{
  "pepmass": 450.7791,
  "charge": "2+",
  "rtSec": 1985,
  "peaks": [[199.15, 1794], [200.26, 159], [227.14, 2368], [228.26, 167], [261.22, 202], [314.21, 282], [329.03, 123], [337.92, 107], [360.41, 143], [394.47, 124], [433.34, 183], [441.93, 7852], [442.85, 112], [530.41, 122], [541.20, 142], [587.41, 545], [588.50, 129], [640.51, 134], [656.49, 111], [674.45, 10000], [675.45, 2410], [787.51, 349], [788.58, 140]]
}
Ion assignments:
261.22,y2 +NK
587.41,y6
674.45,y7 +S
787.51,y8 +L
227.14,b2 +IL
314.21,b3 +S
199.15,a2
441.93,p-H2O²⁺
588.50,y6+i
675.45,y7+i
788.58,y8+i
Call: ILSGGIVNK
Confidence: confident, 99%
Molecular formula: C40H73N11O12 | Precursor mass error: -0.4 ppm | Share of listed intensity explained: 94% | Bonds covered: 4 of 8 | Residues the ladder does not order: G4-V7, N8-K9

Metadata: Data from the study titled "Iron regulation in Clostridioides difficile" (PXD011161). The sample was obtained from Clostridioides difficile 050-P50-2011. Sample details: material: cells (cytoplasmic proteome); genotype: wild type; treatment: high iron; dose: 15 µM iron; time: exponential growth phase; medium: Clostridium difficile minimal medium (CDMM). Protease for the digest: trypsin. For these measurements the instrument was LTQ Orbitrap Elite and fragmentation was done by CID. The fragment scans are low resolution (about ±0.5 m/z).